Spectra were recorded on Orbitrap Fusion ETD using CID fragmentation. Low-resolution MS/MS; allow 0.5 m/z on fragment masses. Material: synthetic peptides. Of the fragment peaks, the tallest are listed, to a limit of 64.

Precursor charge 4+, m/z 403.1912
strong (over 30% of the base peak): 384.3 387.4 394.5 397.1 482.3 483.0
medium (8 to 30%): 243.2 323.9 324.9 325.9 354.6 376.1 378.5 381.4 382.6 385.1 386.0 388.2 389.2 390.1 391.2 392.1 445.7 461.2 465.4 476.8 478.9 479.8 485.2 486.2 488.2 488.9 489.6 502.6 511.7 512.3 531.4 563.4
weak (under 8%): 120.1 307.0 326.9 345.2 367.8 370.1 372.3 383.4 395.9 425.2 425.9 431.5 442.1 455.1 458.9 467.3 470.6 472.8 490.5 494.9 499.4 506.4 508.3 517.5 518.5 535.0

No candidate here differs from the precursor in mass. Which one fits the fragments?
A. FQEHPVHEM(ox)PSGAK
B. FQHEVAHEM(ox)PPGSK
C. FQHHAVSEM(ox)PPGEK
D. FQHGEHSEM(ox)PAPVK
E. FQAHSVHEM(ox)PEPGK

Option B.

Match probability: 0.99
Peak annotations: 381.4 is y7^2; 425.2 is b7^2; 467.3 is y5-18; 485.2 is y5 or y9^2; 535.0 is y10^2; 563.4 is b9^2